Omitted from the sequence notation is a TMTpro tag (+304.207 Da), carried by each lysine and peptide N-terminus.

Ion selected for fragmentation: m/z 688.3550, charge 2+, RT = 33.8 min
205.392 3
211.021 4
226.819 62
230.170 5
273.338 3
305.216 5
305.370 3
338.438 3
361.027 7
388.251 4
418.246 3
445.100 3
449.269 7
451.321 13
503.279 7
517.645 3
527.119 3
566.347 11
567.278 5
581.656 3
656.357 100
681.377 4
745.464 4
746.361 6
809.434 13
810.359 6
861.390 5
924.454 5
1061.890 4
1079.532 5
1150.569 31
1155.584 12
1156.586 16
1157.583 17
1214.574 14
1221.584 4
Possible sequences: {"M(ox)DGADDK": "highly likely, 90%"}
Elemental formula: C44[13C]14H96N10[15N]4O21S
Monoisotopic mass: 1374.6946 Da
Bonds covered: 5 of 6
Organism: Bdellovibrio bacteriovorus
Precursor neutral mass: 1374.695 Da
Order not fixed by the main ion series: G3-A4
Assigned peaks: tag ion = 305.216, y1 = 451.321, b2-CH4SO = 503.279, y2 = 566.347, b2 = 567.278, precursor-CH4SO++ = 656.357, y3 = 681.377, b5-CH4SO = 746.361, y5 = 809.434, b5 = 810.359, b6-CH4SO = 861.390, y6 = 924.454

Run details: The sample comes from Bdellovibrio bacteriovorus HD100. The sample: strain: HD100 and K-12 MG1655; material: cell pellet; genotype: wild type; medium: Ca/HEPES buffer. Protease: trypsin. Spectrometer: Orbitrap Fusion Lumos.